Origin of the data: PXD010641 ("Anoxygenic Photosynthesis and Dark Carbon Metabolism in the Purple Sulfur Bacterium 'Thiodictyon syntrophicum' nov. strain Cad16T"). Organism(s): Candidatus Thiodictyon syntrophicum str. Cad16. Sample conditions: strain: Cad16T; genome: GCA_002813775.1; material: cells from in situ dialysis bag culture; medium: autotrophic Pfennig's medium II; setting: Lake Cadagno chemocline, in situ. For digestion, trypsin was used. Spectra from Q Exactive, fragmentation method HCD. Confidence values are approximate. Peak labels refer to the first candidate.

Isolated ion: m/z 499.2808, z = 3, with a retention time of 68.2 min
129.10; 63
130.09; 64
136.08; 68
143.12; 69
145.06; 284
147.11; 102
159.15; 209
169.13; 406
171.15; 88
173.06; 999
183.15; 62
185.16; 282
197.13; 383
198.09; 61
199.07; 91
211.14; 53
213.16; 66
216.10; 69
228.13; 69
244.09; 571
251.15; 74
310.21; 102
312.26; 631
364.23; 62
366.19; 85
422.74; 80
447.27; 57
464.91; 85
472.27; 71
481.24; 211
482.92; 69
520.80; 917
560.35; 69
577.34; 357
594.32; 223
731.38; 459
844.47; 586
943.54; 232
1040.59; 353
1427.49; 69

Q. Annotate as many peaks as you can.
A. 147.11 y1 +K, 481.24 y4 +NGY, 594.32 y5 +L, 731.38 y6 +H, 366.19 y6++, 844.47 y7 +L, 422.74 y7++, 943.54 y8 +V, 472.27 y8++, 1040.59 y9 +P, 520.80 y9++, 577.34 y10++ +L, 173.06 b2 +DG, 244.09 b3 +A, 129.10 y1-H2O, 130.09 y1-NH3, 145.06 a2, 216.10 a3, 169.13 internal PV-CO, 183.15 internal LP-CO, 185.16 internal VL-CO, 197.13 internal PV, 211.14 internal LP, 213.16 internal VL, 228.13 internal LN, 251.15 internal LH, 310.21 internal VLP, 364.23 internal LHL, 447.27 internal PVLH, 560.35 internal PVLHL, 136.08 immonium Y

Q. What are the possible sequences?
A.
1) DGAVLPVLHLNGYK 99%

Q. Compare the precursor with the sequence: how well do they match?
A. The calculated value is m/z 499.2804, and the resulting error is +0.7 ppm.

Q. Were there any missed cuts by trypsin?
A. No missed cleavages.